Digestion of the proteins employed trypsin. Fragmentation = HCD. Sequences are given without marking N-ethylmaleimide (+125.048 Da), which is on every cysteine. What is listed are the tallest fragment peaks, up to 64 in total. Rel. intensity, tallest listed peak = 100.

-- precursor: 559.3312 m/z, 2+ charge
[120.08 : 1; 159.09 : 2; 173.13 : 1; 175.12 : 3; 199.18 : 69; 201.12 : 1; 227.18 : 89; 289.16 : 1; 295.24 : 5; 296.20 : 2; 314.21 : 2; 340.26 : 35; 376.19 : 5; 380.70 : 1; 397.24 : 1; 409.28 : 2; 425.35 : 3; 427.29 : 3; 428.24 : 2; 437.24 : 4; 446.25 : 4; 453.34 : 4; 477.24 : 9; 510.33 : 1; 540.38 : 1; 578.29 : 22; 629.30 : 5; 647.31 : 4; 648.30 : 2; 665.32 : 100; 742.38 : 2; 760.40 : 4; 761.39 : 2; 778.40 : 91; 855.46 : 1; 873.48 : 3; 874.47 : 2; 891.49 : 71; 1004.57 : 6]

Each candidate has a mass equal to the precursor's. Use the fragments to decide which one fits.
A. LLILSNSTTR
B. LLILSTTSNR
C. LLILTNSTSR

B

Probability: 99%
Fragment assignments: 173.13 is internal LS-28 | 175.12 is y1 | 199.18 is a2 | 201.12 is internal LS | 227.18 is b2 | 289.16 is y2 | 296.20 is internal ILS-18 | 314.21 is internal ILS | 340.26 is b3 | 376.19 is y3 | 380.70 is y7-18^2 | 425.35 is a4 | 427.29 is internal LILS | 437.24 is y8-18^2 | 446.25 is y8^2 | 453.34 is b4 | 477.24 is y4 | 540.38 is b5 | 578.29 is y5 | 647.31 is y6-18 | 648.30 is y6-17 | 665.32 is y6 | 760.40 is y7-18 | 761.39 is y7-17 | 778.40 is y7 | 873.48 is y8-18 | 874.47 is y8-17 | 891.49 is y8 | 1004.57 is y9